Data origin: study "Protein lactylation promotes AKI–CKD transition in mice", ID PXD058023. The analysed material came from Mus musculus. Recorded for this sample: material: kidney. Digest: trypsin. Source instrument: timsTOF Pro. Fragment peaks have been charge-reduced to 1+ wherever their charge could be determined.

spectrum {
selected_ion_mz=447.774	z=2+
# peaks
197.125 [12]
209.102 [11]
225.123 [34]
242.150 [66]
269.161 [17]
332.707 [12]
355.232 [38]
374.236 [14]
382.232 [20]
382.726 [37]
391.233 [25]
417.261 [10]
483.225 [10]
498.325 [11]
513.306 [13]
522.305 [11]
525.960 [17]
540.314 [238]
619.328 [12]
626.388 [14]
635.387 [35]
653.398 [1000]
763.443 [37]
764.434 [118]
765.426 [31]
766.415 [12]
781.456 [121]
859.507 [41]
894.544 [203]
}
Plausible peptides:
#1 IQLGK[+86.0368]IH | 0.90
Mods: hydroxyisobutyrylation on K5; Calculated mass: 893.5335 Da; Intensity explained: 86%; Cleavages seen: 4 of 6; Species: Mus musculus; Observed mass: 893.533 Da; Order not shown by the fragments: G4-K5, I6-H7
Fragment matches:
y2	269.161
y4	540.314
y5	653.398
y6	781.456
y6²⁺	391.233
b2	242.150
b3	355.232
b5	626.388
y4-H2O	522.305
y6-NH3	764.434
b2-NH3	225.123
p	894.544
internal-LGK[+86.0368]I	498.325
internal-QLGK[+86.0368]	513.306